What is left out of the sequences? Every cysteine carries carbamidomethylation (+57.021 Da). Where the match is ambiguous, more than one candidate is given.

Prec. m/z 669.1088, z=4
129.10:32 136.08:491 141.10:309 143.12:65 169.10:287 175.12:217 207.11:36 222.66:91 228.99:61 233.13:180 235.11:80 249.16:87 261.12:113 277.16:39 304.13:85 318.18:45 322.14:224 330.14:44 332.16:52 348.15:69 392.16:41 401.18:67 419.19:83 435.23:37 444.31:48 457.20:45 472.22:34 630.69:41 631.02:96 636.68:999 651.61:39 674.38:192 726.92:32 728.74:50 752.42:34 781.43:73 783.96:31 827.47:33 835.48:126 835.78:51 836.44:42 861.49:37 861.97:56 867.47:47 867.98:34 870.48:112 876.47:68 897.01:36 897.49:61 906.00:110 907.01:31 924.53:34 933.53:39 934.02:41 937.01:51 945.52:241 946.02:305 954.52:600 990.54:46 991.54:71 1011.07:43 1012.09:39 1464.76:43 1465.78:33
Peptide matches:
  APYSAYLPASSLLGRPANVGEDLRR, 0.90
Formula: C118H189N35O36; Calculated monoisotopic mass: 2672.4034 Da; Precursor mass error: +1.0 ppm; Bonds covered: 11 of 24; Residues whose order the peaks leave open: A1-P2, S10-L12, L13-D22, L23-R24
Annotation: 136.08 imm(Y) | 141.10 a2 | 169.10 b2 | 175.12 y1 | 207.11 internal AY-CO | 222.66 y3^2+ | 233.13 internal PY-CO | 235.11 internal AY | 249.16 internal YL-CO | 261.12 internal PY | 277.16 internal YL | 304.13 internal YSA-H2O | 322.14 internal YSA | 332.16 b3 | 401.18 b4-H2O | 419.19 b4 | 435.23 internal SAYL | 444.31 y3 | 472.22 b5-H2O | 636.68 y18^3+ | 674.38 y19^3+ | 726.92 y13^2+ | 728.74 y20^3+ | 752.42 y21^3+ | 781.43 y22^3+ | 835.78 y23^3+ | 861.49 y16-H2O^2+ | 861.97 y16-NH3^2+ | 870.48 y16^2+ | 897.01 y17-H2O^2+ | 897.49 y17-NH3^2+ | 906.00 y17^2+ | 945.52 y18-H2O^2+ | 946.02 y18-NH3^2+ | 954.52 y18^2+ | 1011.07 y19^2+

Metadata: Experimental condition: organism: Metallosphaera javensis; material: whole cells; treatment: none (host monoculture). The digestion used trypsin. For these measurements the instrument was Orbitrap Exploris 480 and fragmentation was done by HCD.